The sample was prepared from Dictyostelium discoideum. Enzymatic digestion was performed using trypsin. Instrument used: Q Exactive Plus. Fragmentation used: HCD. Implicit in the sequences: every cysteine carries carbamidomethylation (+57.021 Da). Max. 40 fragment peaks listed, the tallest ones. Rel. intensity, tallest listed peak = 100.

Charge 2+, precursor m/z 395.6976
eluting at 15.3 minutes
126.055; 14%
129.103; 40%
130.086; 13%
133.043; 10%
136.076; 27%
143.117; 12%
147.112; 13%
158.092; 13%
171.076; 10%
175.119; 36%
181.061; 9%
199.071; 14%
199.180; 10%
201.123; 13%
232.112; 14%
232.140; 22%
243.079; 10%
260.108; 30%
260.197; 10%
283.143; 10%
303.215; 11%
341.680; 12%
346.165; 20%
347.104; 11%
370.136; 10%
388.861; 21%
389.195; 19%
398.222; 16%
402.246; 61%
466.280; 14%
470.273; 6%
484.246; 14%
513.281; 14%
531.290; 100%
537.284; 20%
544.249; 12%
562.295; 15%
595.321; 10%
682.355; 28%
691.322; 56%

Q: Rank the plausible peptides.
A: {"VCEGIGR": "very strong"}

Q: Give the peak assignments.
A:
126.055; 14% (?)
129.103; 40% (?)
130.086; 13% (?)
133.043; 10% (immonium C(cam))
136.076; 27% (?)
143.117; 12% (?)
147.112; 13% (?)
158.092; 13% (y1-NH3)
171.076; 10% (?)
175.119; 36% (y1)
181.061; 9% (?)
199.071; 14% (?)
199.180; 10% (?)
201.123; 13% (?)
232.112; 14% (a2)
232.140; 22% (y2)
243.079; 10% (?)
260.108; 30% (b2)
260.197; 10% (?)
283.143; 10% (?)
303.215; 11% (?)
341.680; 12% (?)
346.165; 20% (y6^2+)
347.104; 11% (CEG internal)
370.136; 10% (?)
388.861; 21% (?)
389.195; 19% (?)
398.222; 16% (?)
402.246; 61% (y4)
466.280; 14% (?)
470.273; 6% (?)
484.246; 14% (?)
513.281; 14% (y5-H2O)
531.290; 100% (y5)
537.284; 20% (?)
544.249; 12% (?)
562.295; 15% (?)
595.321; 10% (?)
682.355; 28% (?)
691.322; 56% (y6)

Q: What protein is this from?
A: Mitochondrial-processing peptidase subunit beta (mppB, Q4W6B5), residues 398 to 404; it is shared, with other genes numbering 1.

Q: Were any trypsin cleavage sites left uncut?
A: No, none.